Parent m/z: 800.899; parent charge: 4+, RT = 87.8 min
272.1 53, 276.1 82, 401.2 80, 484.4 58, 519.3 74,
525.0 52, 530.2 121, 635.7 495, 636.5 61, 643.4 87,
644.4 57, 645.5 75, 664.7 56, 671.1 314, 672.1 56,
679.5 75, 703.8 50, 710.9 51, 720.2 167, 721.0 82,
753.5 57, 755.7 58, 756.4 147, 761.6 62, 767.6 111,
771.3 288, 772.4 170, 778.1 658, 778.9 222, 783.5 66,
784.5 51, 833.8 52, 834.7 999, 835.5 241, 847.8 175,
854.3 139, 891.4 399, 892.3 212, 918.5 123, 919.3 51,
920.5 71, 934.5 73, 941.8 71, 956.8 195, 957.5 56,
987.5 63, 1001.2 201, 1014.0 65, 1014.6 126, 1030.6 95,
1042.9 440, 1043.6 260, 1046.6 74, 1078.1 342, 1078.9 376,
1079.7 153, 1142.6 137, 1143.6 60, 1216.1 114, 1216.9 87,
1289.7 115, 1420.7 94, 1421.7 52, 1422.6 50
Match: AEAEELQFQAGDMILDVAGYSLHSLSHLR, 0.99
Chemical formula: C140H218N38O46S
Monoisotopic mass: 3199.5608 Da
Taxon: Trypanosoma brucei
Measured neutral mass: 3199.567 Da
Residues whose order the peaks leave open: A1-E2, G19-R29
Matched peaks:
272.1 53 <b(3)>, 276.1 82 <?>, 401.2 80 <b(4)>, 484.4 58 <?>, 519.3 74 <y(14) 3+>,
525.0 52 <?>, 530.2 121 <b(5)>, 635.7 495 <y(11) 2+>, 636.5 61 <?>, 643.4 87 <b(6)>,
644.4 57 <?>, 645.5 75 <?>, 664.7 56 <?>, 671.1 314 <y(12) 2+>, 672.1 56 <?>,
679.5 75 <?>, 703.8 50 <?>, 710.9 51 <?>, 720.2 167 <y(13) 2+>, 721.0 82 <?>,
753.5 57 <b(7)-H2O>, 755.7 58 <?>, 756.4 147 <?>, 761.6 62 <?>, 767.6 111 <b(14) 2+>,
771.3 288 <b(7)>, 772.4 170 <b(7) M+1>, 778.1 658 <y(14) 2+>, 778.9 222 <?>, 783.5 66 <?>,
784.5 51 <?>, 833.8 52 <?>, 834.7 999 <y(15) 2+>, 835.5 241 <?>, 847.8 175 <?>,
854.3 139 <?>, 891.4 399 <y(16) 2+ or y(24) 3+>, 892.3 212 <?>, 918.5 123 <b(8)>, 919.3 51 <b(8) M+1>,
920.5 71 <?>, 934.5 73 <?>, 941.8 71 <?>, 956.8 195 <y(17) 2+>, 957.5 56 <b(18)-H2O 2+>,
987.5 63 <?>, 1001.2 201 <y(27) 3+>, 1014.0 65 <y(18) 2+>, 1014.6 126 <?>, 1030.6 95 <?>,
1042.9 440 <y(19) 2+>, 1043.6 260 <?>, 1046.6 74 <b(9)>, 1078.1 342 <y(20) 2+>, 1078.9 376 <?>,
1079.7 153 <?>, 1142.6 137 <?>, 1143.6 60 <?>, 1216.1 114 <y(22) 2+>, 1216.9 87 <?>,
1289.7 115 <b(12)>, 1420.7 94 <b(13)>, 1421.7 52 <?>, 1422.6 50 <?>

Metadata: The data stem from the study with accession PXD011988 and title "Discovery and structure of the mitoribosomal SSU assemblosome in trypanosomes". The sample was sourced from Trypanosoma brucei brucei TREU927. Sample conditions: strain: TREU927; material: affinity-purified mitoribosomal small subunit assembly intermediate. The protein sample was treated with trypsin for digestion. The peptides were measured on LTQ Orbitrap Elite. Expect fragment mass errors of up to 0.5 m/z.